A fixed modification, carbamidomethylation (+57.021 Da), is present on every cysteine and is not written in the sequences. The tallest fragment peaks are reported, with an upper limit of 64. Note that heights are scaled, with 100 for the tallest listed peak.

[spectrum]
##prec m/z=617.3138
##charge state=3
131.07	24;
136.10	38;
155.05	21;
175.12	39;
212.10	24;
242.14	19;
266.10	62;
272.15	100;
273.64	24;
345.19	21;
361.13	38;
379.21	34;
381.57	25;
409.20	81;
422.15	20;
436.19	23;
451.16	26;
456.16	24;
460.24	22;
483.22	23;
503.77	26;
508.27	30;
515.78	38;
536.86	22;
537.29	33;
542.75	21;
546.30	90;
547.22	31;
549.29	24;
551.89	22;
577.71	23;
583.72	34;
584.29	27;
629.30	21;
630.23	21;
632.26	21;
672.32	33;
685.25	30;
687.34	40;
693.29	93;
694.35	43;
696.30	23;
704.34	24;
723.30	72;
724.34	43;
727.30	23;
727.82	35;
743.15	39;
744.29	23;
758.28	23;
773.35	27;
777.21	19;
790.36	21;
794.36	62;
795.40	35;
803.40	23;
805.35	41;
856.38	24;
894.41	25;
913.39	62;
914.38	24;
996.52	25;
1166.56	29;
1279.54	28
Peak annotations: y1 175.12 | y2 272.15 | y3 409.20 | y4 546.30 | y4²⁺ 273.64 | y5 693.29 | y6 856.38 | y7 913.39 | y11²⁺ 672.32 | y13²⁺ 805.35 | y13³⁺ 537.29 | b2 242.14 | b3 379.21 | b8-H2O²⁺ 460.24 | b7 or b13²⁺ 790.36 | Y immonium 136.10 | y4 iso1 547.22 | y5 iso1 694.35 | y7 iso1 914.38
Best candidate: LQHQLGLM(ox)GYFHHPR (prob. 99%)
Elemental formula: C84H124N26O20S; Monoisotopic mass: 1848.9206 Da; Explained intensity: 39%; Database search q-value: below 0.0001; From protein: Peptidoglycan-binding domain 1 (Tery_4788, Q10VI5); Location: 111-125; Precursor neutral mass: 1848.920 Da; Order not fixed by the main ion series: L1-Q2, L5-M8

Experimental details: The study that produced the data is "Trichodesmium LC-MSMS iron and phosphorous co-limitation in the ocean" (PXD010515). Organism(s): Trichodesmium erythraeum IMS101. Recorded for this sample: strain: IMS101. The proteins underwent trypsin digestion. Mass spectrometer: Orbitrap Fusion. Fragments were measured at unit resolution, so match them within 0.5 m/z.